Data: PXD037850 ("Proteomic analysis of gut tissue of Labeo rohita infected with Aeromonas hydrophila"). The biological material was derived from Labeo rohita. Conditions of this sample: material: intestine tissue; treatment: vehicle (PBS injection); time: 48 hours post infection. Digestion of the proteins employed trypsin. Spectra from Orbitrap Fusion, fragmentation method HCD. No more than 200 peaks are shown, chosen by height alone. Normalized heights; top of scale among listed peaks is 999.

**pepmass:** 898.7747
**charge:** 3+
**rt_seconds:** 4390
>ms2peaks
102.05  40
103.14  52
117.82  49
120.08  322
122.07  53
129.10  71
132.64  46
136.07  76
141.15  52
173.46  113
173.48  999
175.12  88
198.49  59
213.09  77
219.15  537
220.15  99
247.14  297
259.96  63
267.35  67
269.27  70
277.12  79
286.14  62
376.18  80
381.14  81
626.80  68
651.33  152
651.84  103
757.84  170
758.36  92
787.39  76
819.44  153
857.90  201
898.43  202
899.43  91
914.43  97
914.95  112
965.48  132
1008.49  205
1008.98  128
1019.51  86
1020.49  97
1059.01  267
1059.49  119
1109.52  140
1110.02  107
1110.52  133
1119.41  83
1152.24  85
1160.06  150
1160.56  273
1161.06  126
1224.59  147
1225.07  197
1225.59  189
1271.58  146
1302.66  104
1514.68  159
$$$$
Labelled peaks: y7 (819.44); y9 (1019.51); y11 (1271.58); y13 (1514.68); y13^2 (757.84); y15^2 (857.90); y16^2 (914.43); y18^2 (1008.49); y19^2 (1059.01); y20^2 (1109.52); y21^2 (1160.06); y22^2 (1224.59); b2 (247.14); b3 (376.18); y1-H2O (129.10); a2 (219.15); immonium E (102.05); immonium F (120.08); immonium Y (136.07); a2 M+1 (220.15); y18^2 M+1 (1008.98); y20^2 M+1 (1110.02); y20^2 M+2 (1110.52); y21^2 M+1 (1160.56); y21^2 M+2 (1161.06)
Best match: VFETTTSTISIGWDHAEGPVQQYK
Probability: 90%
Other candidates: none
Modifications: none | Chemical formula: C121H180N30O40 | Error: +1.8 ppm | Backbone bonds with an ion: 11 of 23 | Precursor neutral mass: 2693.302 Da | Stretches of unproven order: V1-F2, S7-T8, S10-I11, G12-W13, D14-H15, A16-E17, G18-K24